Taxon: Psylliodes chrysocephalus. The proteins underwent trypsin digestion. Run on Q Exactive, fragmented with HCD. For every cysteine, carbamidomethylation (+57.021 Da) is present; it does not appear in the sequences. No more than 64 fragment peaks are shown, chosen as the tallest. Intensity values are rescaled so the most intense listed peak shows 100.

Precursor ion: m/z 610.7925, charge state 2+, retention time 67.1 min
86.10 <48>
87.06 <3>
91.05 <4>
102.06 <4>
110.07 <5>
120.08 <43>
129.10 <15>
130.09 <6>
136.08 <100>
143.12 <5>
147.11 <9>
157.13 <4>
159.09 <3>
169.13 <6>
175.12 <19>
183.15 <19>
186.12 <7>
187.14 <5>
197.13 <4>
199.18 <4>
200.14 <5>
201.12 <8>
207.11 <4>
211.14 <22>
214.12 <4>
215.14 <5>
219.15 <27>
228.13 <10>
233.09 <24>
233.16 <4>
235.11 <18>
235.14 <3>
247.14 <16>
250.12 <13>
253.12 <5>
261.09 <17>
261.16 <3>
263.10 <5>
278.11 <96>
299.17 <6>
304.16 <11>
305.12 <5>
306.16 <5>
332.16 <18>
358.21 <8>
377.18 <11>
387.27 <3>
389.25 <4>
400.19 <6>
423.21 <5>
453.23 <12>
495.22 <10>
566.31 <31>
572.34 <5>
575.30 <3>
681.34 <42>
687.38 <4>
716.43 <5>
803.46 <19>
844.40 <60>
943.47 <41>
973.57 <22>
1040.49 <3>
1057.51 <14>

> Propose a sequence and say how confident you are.
  YNVYDLFMR | 99%

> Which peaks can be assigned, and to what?
175.12 [y1], 306.16 [y2], 453.23 [y3], 566.31 [y4], 681.34 [y5], 844.40 [y6], 943.47 [y7], 1057.51 [y8], 278.11 [b2], 377.18 [b3], 1040.49 [y8-NH3], 261.09 [b2-NH3], 250.12 [a2], 186.12 [internal NV-CO], 214.12 [internal NV], 233.16 [internal LF-CO], 261.16 [internal LF], 86.10 [immonium L/I], 87.06 [immonium N], 120.08 [immonium F], 136.08 [immonium Y]
Likely interfering peptide: VFGISTLDIVR/2 at m/z 610.36, with 247.14 [b2], 304.16 [b3], 387.27 [y3], 716.43 [y6], 803.46 [y7], 973.57 [y9]